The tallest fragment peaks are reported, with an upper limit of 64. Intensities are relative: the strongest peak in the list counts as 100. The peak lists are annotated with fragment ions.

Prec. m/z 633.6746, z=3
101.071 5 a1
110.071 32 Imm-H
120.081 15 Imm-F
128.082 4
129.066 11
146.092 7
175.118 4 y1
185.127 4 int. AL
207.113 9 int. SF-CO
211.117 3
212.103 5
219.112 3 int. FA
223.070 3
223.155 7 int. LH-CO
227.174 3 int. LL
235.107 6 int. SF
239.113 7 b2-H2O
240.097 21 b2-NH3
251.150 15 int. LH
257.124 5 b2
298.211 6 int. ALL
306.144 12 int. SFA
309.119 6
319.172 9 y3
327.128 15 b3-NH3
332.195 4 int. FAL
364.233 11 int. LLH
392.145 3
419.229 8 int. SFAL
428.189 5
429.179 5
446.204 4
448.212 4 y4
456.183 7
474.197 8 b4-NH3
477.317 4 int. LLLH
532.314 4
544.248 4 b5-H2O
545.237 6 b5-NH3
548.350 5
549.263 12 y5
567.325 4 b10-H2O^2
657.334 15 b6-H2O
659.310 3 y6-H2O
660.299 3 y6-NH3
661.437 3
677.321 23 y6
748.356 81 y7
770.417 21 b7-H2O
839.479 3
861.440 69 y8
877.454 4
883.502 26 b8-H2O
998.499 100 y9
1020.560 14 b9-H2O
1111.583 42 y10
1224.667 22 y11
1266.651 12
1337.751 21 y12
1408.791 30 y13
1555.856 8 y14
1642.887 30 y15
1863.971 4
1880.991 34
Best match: QQSFALLLHLAQTESGR
Chance of being right: 0.99
Mods: none | Calculated monoisotopic mass: 1898.0010 Da | Matched intensity: 85% | Backbone bonds with an ion: 14 of 16 | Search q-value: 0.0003 | Observed mass: 1898.002 Da | Order not fixed by the main ion series: S15-G16

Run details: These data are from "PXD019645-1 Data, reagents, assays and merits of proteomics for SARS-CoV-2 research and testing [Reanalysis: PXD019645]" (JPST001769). The digest was prepared with trypsin. Tandem mass spectra were obtained on Orbitrap Fusion Lumos.